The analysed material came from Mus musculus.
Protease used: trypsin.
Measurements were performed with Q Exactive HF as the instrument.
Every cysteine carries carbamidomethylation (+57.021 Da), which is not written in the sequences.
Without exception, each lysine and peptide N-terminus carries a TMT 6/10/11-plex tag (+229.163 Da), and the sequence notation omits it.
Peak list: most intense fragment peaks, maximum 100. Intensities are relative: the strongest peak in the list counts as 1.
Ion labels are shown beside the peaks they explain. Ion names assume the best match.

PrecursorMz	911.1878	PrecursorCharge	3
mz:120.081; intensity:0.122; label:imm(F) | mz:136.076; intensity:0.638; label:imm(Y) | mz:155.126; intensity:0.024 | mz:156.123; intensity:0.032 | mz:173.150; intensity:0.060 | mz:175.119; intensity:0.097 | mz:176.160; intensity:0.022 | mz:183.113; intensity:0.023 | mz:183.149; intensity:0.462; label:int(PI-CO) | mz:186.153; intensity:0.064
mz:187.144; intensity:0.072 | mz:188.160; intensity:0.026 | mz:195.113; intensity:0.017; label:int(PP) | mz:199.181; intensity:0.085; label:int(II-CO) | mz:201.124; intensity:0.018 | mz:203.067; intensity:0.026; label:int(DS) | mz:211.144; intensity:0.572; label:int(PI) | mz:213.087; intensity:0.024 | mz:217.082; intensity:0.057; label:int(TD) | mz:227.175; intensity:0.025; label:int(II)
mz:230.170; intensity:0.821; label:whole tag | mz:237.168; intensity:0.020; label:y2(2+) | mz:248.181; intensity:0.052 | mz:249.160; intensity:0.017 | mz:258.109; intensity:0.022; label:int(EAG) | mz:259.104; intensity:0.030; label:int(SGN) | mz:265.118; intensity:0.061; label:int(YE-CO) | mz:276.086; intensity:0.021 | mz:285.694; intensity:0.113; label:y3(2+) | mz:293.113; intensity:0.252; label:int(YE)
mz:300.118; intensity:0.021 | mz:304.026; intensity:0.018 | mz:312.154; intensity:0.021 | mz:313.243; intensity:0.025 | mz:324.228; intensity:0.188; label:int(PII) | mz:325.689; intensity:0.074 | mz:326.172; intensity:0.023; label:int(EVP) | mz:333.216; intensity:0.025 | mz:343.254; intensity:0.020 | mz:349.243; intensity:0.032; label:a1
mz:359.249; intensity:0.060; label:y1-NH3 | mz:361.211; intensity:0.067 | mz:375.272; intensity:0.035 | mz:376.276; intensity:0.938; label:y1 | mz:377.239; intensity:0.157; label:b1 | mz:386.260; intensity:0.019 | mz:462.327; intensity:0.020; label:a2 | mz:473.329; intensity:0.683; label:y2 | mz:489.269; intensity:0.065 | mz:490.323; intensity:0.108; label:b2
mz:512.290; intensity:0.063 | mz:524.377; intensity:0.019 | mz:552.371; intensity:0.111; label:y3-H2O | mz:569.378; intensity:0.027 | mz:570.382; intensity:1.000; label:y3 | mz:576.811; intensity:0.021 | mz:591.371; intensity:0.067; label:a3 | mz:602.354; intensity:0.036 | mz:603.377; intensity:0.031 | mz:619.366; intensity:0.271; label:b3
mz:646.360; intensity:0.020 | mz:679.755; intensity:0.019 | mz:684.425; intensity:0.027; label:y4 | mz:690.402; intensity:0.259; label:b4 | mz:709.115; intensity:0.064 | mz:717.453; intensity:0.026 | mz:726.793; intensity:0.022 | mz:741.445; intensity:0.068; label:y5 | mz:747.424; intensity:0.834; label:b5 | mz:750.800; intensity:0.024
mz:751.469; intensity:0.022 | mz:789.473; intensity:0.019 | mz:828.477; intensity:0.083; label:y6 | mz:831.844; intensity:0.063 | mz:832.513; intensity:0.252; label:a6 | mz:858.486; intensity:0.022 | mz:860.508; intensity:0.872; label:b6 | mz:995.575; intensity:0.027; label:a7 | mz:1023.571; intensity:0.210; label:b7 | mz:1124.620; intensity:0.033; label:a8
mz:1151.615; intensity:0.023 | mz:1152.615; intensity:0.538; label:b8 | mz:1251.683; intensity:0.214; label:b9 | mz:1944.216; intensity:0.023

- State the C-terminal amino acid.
  K = lysine.

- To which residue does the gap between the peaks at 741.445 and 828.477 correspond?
  The gap equals 87.032 and corresponds to serine (S), which has a residue mass of 87.032.

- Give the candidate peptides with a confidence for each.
  FLEAGIYEVPIIITDSGNPPK
Confidence: fairly high, 90%

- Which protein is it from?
  Cadherin-2 (Cdh2, P15116), residues 670 to 690.

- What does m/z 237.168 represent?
  The peak at m/z 237.168 is y2(2+): the last 2 residues (PK), charge 2+.

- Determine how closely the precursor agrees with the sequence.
  The error is +6.1 ppm, given a calculated m/z of 911.1823.

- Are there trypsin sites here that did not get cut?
  None present.